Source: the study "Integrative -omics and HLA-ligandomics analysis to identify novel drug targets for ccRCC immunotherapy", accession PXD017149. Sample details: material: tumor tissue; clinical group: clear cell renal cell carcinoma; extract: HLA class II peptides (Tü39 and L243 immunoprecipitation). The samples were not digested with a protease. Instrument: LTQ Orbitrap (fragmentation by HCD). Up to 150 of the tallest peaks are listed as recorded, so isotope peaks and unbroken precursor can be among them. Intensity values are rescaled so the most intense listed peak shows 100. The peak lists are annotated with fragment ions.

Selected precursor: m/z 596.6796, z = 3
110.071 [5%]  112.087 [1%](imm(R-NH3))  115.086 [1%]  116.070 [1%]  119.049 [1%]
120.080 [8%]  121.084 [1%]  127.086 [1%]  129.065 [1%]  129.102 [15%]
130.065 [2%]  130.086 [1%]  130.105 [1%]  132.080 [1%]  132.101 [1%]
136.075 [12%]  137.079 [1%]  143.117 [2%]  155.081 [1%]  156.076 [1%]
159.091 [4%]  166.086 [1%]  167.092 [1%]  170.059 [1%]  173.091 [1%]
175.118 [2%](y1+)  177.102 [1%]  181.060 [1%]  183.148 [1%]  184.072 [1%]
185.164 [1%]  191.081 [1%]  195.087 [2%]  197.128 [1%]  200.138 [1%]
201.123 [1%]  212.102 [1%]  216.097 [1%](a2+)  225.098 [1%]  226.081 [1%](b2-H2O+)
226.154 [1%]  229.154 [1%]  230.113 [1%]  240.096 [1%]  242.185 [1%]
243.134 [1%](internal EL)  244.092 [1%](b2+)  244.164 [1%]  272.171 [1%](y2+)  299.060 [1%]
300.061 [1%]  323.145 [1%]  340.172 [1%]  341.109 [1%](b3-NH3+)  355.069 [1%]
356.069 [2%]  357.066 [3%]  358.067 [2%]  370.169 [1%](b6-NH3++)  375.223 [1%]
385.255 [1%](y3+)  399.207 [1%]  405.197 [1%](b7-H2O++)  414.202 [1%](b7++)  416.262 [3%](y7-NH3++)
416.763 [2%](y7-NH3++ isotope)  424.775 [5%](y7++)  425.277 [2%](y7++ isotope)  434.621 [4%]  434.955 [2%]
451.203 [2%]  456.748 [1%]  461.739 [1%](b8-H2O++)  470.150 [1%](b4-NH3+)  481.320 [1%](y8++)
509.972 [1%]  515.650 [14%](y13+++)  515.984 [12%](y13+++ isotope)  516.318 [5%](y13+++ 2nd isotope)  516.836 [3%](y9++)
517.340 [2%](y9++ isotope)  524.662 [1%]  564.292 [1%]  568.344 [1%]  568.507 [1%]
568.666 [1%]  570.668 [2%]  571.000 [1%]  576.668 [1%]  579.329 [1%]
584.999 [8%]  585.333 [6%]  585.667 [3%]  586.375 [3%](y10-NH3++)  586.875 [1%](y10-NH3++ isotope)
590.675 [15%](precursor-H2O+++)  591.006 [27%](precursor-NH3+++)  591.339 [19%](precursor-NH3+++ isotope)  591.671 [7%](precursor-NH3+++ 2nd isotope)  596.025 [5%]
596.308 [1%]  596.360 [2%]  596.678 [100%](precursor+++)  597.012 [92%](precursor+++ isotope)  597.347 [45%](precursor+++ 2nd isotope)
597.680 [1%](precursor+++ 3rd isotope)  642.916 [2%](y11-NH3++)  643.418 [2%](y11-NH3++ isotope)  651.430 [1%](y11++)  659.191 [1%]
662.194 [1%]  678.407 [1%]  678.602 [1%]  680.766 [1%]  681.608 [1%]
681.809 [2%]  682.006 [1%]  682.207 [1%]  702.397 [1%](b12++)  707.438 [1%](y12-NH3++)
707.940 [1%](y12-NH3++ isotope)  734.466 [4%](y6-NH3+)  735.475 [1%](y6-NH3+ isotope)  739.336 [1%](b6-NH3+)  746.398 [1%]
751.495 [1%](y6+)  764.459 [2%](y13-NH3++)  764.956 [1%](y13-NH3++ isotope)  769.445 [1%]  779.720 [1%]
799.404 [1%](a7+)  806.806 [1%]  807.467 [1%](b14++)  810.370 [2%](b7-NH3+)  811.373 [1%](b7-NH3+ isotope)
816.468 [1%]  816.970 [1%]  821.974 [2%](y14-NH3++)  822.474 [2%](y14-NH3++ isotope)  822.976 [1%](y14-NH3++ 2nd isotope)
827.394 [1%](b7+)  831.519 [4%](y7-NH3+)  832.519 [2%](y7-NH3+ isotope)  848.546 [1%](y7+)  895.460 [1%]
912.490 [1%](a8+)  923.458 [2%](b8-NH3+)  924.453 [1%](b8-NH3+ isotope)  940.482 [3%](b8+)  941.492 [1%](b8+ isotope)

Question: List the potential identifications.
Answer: QDNELRALPPLRLPR
Match confidence: 99%